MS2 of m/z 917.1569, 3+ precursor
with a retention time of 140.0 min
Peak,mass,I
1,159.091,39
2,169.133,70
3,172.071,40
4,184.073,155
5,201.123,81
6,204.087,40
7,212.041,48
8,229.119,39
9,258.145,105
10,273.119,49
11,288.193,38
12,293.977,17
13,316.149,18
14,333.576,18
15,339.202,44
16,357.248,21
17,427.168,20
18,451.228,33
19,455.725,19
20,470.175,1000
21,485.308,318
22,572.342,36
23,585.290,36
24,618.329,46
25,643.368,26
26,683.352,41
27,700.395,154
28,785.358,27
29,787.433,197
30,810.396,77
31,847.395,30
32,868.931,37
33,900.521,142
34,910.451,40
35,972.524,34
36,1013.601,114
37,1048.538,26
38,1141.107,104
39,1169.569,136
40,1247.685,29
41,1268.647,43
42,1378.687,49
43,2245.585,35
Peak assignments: 485.308 is y4 | 787.433 is y8 | 700.395 is y7 | 900.521 is y9 | 1013.601 is y10 | 258.145 is y2-NH3 | 1141.107 is y21++ | 201.123 is internal LS | 810.396 is b14-H2O++ | 1378.687 is b12 | 273.119 is b2 | 339.202 is internal PLQ | 172.071 is b1 | 229.119 is internal EV | 868.931 is b15++ | 572.342 is y5 | 451.228 is b4-H2O | 643.368 is y6
Proposed peptide: [Carbamyl]-QTPVPEEGREVLMQVILSGASPLQK
ID confidence: 0.20
Alternatives: [Carbamyl]-QTPVPEEGREVLMQVLLSGASPLQK (confidence 0.20); something else (confidence 0.60)

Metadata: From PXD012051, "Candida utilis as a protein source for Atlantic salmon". The specimen is from Salmo salar. Conditions of this sample: material: blood plasma. Peptides were produced with trypsin as the protease. Which instrument? Q Exactive.